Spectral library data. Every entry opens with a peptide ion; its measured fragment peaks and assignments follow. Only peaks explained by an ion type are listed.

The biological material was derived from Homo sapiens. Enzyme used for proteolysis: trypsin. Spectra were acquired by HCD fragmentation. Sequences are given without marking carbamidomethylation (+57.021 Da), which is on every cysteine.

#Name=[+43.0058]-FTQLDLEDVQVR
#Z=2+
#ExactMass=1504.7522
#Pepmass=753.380
• 191.081 -- 23 <b1>
• 212.102 -- 8 <internal TQ-H2O>
• 229.117 -- 5 <internal LD>
• 230.113 -- 28 <internal TQ>
• 274.119 -- 13 <b2-H2O>
• 274.186 -- 8 <y2>
• 292.129 -- 10 <b2>
• 357.177 -- 5 <internal QLD>
• 402.177 -- 23 <b3-H2O>
• 402.246 -- 18 <y3>
• 420.185 -- 16 <b3>
• 458.224 -- 10 <internal TQLD>
• 501.313 -- 23 <y4>
• 533.273 -- 10 <b4>
• 598.817 -- 9 <y10-H2O++>
• 616.339 -- 31 <y5>
• 648.300 -- 6 <b5>
• 727.371 -- 5 <y6-H2O>
• 745.382 -- 44 <y6>
• 858.465 -- 39 <y7>
• 955.488 -- 5 <y8-H2O>
• 973.492 -- 100 <y8>
• 1086.576 -- 67 <y9>
• 1197.613 -- 7 <y10-NH3>
• 1214.635 -- 13 <y10>
• 1315.683 -- 7 <y11>
$$$$
Estimated confidence: 0.99

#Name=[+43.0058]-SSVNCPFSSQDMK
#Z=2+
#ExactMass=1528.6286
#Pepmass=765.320
• 101.071 -- 7 <imm. Q>
• 129.102 -- 20 <y1-H2O>
• 130.086 -- 10 <y1-NH3>
• 147.112 -- 26 <y1>
• 200.066 -- 22 <b2-H2O>
• 218.077 -- 10 <b2>
• 278.152 -- 12 <y2>
• 289.150 -- 8 <a3>
• 299.134 -- 37 <b3-H2O>
• 301.150 -- 9 <internal SVN>
• 317.145 -- 23 <b3>
• 393.179 -- 8 <y3>
• 431.187 -- 11 <b4>
• 462.163 -- 6 <internal SQDM>
• 550.231 -- 9 <y9++>
• 591.218 -- 20 <b5>
• 608.269 -- 15 <y5>
• 662.274 -- 9 <internal PFSSQD>
• 695.301 -- 25 <y6>
• 842.367 -- 9 <y7>
• 939.421 -- 100 <y8>
• 1099.453 -- 27 <y9>
• 1213.496 -- 37 <y10>
$$$$
Estimated confidence: 0.99

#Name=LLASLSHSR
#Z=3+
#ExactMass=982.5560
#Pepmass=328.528
• 110.072 -- 5 <imm. H>
• 131.082 -- 6 <internal AS-CO>
• 157.134 -- 20 <internal LA-CO>
• 159.077 -- 18 <internal AS>
• 173.129 -- 26 <internal SL-CO>
• 175.119 -- 6 <y1>
• 185.129 -- 11 <internal LA>
• 199.181 -- 77 <a2>
• 200.109 -- 6 <y3++>
• 201.124 -- 6 <internal SL>
• 225.098 -- 3 <internal SH>
• 227.176 -- 15 <b2>
• 243.625 -- 17 <y4++>
• 254.150 -- 12 <internal LAS-H2O>
• 262.152 -- 17 <y2>
• 272.160 -- 5 <internal LAS>
• 291.163 -- 4 <y5-H2O++>
• 300.167 -- 19 <y5++>
• 334.679 -- 10 <y6-H2O++>
• 343.684 -- 45 <y6++>
• 370.197 -- 13 <y7-H2O++>
• 379.202 -- 60 <y7++>
• 399.210 -- 36 <y3>
• 426.738 -- 3 <y8-H2O++>
• 435.742 -- 15 <y8++>
• 469.217 -- 4 <y4-NH3>
• 486.243 -- 100 <y4>
• 599.327 -- 49 <y5>
• 686.359 -- 65 <y6>
• 757.397 -- 20 <y7>
$$$$
Estimated confidence: 0.99

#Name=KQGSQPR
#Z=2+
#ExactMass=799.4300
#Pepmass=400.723
• 175.119 -- 2 <y1>
• 239.150 -- 10 <b2-H2O>
• 240.133 -- 10 <b2-NH3>
• 255.110 -- 2 <internal QGS-H2O>
• 255.145 -- 11 <y2-NH3>
• 257.160 -- 5 <b2>
• 272.172 -- 12 <y2>
• 273.118 -- 3 <internal QGS>
• 327.669 -- 8 <y6-H2O++>
• 383.203 -- 13 <b4-H2O>
• 392.209 -- 29 <parent-NH3++>
• 487.263 -- 2 <y4>
• 544.284 -- 90 <y5>
• 654.336 -- 9 <y6-H2O>
• 655.318 -- 25 <y6-NH3>
• 672.342 -- 100 <y6>
$$$$
Estimated confidence: 0.99

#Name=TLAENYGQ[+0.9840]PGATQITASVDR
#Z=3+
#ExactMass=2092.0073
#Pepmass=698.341
• 136.075 -- 2 <imm. Y>
• 145.096 -- 1 <internal AT-CO>
• 155.081 -- 8 <internal PG>
• 173.092 -- 3 <internal AT>
• 175.118 -- 13 <y1>
• 187.143 -- 30 <a2>
• 215.139 -- 20 <b2>
• 226.117 -- 10 <internal PGA>
• 230.112 -- 11 <y4-NH3++>
• 268.164 -- 2 <b3-H2O>
• 278.114 -- 2 <internal NY>
• 286.175 -- 7 <b3>
• 290.144 -- 2 <y2>
• 315.128 -- 3 <internal AEN>
• 327.165 -- 9 <internal PGAT>
• 389.213 -- 4 <y3>
• 415.214 -- 3 <b4>
• 436.233 -- 4 <y8-H2O++>
• 455.224 -- 16 <internal PGATQ>
• 476.244 -- 25 <y4>
• 512.235 -- 3 <b5-NH3>
• 529.259 -- 2 <b5>
• 547.280 -- 30 <y5>
• 568.306 -- 3 <internal PGATQI>
• 599.310 -- 16 <y12-H2O++>
• 608.319 -- 34 <y12++>
• 648.328 -- 100 <y6>
• 674.315 -- 3 <b6-H2O>
• 675.302 -- 3 <b6-NH3>
• 692.322 -- 3 <b6>
• 732.319 -- 2 <b7-NH3>
• 761.414 -- 56 <y7>
• 860.371 -- 7 <b8-H2O>
• 861.361 -- 14 <b8-NH3>
• 872.440 -- 3 <y8-NH3>
• 878.378 -- 16 <b8>
• 889.473 -- 19 <y8>
• 990.528 -- 15 <y9>
• 1032.461 -- 3 <b10>
• 1103.494 -- 7 <b11>
• 1118.571 -- 4 <y11>
• 1197.615 -- 9 <y12-H2O>
• 1215.626 -- 10 <y12>
$$$$
Estimated confidence: 0.98